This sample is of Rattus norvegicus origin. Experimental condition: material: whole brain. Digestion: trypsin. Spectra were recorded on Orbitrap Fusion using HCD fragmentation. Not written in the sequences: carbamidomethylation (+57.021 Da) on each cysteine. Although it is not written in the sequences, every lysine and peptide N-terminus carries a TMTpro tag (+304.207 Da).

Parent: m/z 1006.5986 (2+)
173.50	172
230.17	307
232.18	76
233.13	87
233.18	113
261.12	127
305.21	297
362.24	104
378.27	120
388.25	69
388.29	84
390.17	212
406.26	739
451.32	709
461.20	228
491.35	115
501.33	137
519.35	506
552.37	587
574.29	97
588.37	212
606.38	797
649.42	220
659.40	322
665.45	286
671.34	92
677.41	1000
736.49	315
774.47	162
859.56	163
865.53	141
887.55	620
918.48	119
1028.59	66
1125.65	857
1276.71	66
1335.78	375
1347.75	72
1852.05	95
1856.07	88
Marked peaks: internal PY-CO = 233.13, internal PY = 261.12, cleaved tag = 305.21, a1 = 378.27, internal PYE = 390.17, b1 = 406.26, y1 = 451.32, internal PYEA = 461.20, a2 = 491.35, b2-H2O = 501.33, b2 = 519.35, y2 = 552.37, internal PYEAL = 574.29, b3-H2O = 588.37, b3 = 606.38, a4 = 649.42, b4-H2O = 659.40, y3 = 665.45, internal PLPYEA = 671.34, b4 = 677.41, y4 = 736.49, b5 = 774.47, a6 = 859.56, y5 = 865.53, b6 = 887.55, y6 = 1028.59, y7 = 1125.65, b9 = 1276.71, y9 = 1335.78, b10 = 1347.75
Best match: TISAPLPYEALTK
How sure: very strong
Runners-up: none in contention
Molecular formula: C81[13C]14H156N16[15N]4O26 | Theoretical neutral mass: 2011.1851 Da | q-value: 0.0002 | Observed mass: 2011.183 Da | Residues whose order the peaks leave open: none